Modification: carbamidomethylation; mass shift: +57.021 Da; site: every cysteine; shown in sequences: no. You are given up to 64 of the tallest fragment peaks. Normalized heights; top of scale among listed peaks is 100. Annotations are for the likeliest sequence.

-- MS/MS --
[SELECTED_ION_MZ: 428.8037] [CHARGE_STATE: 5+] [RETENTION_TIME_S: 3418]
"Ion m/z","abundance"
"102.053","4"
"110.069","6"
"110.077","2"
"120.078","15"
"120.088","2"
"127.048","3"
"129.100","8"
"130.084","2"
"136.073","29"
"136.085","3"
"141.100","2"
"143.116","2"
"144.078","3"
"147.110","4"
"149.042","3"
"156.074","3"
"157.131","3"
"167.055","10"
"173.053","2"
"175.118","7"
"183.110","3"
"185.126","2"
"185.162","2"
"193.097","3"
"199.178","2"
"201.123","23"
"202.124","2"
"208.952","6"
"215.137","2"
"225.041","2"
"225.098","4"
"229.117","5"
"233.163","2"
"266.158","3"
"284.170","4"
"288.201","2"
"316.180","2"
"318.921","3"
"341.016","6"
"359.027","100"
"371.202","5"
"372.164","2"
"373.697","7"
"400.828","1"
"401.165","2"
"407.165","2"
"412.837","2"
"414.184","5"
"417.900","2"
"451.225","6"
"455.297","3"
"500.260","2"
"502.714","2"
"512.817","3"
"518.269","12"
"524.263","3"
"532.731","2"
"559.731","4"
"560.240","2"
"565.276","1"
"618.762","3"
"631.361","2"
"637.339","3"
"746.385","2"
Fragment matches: y(1)+ +K = 147.110, y(2)+ +H = 284.170, y(3)+ +S = 371.202, y(4)+ +F = 518.269, y(5)+ +L = 631.361, y(5)++ = 316.180, y(6)+ +D = 746.385, y(6)++ = 373.697, b(2)+ +GD = 173.053, b(9)++ = 502.714, b(10)++ +N = 559.731, y(1)-NH3+ = 130.084, y(2)-H2O+ = 266.158, y(4)-H2O+ = 500.260, int(FSH) = 372.164, immonium E = 102.053, immonium H = 110.069, immonium F = 120.078, immonium Y = 136.073
Rank 1: GDSKKDDEENYLDLFSHK (secure, 99%)
PTMs: none; Formula: C92H138N24O35; Intensity explained: 30%; Bonds covered: 9 of 17; Protein's organism: Homo sapiens; Observed mass: 2138.982 Da; Residues the ladder does not order: G1-D2, S3-E9, Y11-L12

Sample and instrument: The sample was taken from Homo sapiens. The study asks how oncogenic NRAS Q61 mutants are stabilised in melanoma and identifies CK1δ and the deubiquitinase USP46 as regulators. Tandem affinity purification coupled to mass spectrometry was used to find interactors of FLAG-S-tagged NRAS Q61R and USP46, compared with an empty vector control, in melanoma cells. Sample conditions: material: cells; treatment: bait: FLAG-S-USP46; extract: tandem affinity purification (anti-FLAG then S-protein). Proteins were subjected to digestion with trypsin. The spectra come from Q Exactive, and fragmentation was by HCD.